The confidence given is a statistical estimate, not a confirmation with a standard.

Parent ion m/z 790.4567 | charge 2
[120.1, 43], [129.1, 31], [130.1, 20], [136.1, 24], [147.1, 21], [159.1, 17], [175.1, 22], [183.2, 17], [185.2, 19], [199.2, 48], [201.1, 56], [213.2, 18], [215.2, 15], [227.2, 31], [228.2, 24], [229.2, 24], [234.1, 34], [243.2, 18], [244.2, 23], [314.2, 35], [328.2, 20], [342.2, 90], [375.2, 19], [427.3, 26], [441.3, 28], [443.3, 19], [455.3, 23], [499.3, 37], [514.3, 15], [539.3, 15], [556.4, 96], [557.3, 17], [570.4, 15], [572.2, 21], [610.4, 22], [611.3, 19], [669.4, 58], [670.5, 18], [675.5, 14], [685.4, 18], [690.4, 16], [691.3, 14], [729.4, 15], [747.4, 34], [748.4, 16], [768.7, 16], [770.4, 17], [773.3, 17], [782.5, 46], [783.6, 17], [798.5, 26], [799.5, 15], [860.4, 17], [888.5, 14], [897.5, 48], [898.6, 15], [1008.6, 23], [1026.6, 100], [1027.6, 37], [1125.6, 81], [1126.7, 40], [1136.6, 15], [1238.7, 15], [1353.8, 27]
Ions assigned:
m/z 175.1: y1
m/z 499.3: y4
m/z 556.4: y5
m/z 669.4: y6
m/z 782.5: y7
m/z 897.5: y8
m/z 1026.6: y9
m/z 1125.6: y10
m/z 1238.7: y11
m/z 1353.8: y12
m/z 227.2: b2
m/z 342.2: b3
m/z 455.3: b4
m/z 798.5: b7
m/z 539.3: y5-NH3
m/z 1008.6: y9-H2O
m/z 199.2: a2
m/z 314.2: a3
m/z 427.3: a4
m/z 557.3: y5 iso1
m/z 670.5: y6 iso1
m/z 783.6: y7 iso1
m/z 799.5: b7 iso1
m/z 898.6: y8 iso1
m/z 1027.6: y9 iso1
m/z 1126.7: y10 iso1
Proposed sequence: LLDIVEDLIGPNIR
Confidence in the match: 99%
Elemental formula: C71H122N18O22
Explained intensity: 56%
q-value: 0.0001
Precursor neutral mass: 1578.899 Da
Order taken from the database: P11-I13

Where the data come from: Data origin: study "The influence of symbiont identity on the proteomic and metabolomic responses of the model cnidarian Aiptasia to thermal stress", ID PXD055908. This sample is of Exaiptasia diaphana origin. Recorded for this sample: material: host tissue fraction (symbionts removed). Digested with trypsin. Precursors were fragmented using HCD; instrument: Orbitrap Fusion Lumos. Fragments were measured at unit resolution, so match them within 0.5 m/z.